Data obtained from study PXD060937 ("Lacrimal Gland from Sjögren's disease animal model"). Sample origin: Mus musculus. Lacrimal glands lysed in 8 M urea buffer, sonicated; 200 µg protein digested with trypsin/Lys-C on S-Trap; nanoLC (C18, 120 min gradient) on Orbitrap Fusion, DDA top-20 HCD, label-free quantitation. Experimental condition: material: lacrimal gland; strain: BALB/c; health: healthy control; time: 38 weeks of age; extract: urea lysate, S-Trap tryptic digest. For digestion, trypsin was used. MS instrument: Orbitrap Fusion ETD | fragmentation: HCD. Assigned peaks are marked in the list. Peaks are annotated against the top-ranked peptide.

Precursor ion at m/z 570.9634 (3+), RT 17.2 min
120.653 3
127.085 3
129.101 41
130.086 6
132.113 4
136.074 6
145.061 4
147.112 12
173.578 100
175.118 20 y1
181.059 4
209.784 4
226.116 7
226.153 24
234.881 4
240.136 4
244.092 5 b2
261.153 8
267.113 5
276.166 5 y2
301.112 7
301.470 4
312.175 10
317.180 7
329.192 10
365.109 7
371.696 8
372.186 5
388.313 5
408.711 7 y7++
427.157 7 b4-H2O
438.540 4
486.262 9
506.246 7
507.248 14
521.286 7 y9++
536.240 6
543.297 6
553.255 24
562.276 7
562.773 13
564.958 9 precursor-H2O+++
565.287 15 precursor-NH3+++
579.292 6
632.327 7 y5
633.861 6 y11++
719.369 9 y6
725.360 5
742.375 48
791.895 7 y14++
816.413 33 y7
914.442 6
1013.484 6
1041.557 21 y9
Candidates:
- QDSNPKPKPSNEITR	0.99
PTMs: none
Share of listed intensity explained: 25%
Species: Mus musculus
Neutral mass: 1709.868 Da
Order taken from the database: S3-N4, P5-K6, P7-K8, N11-I13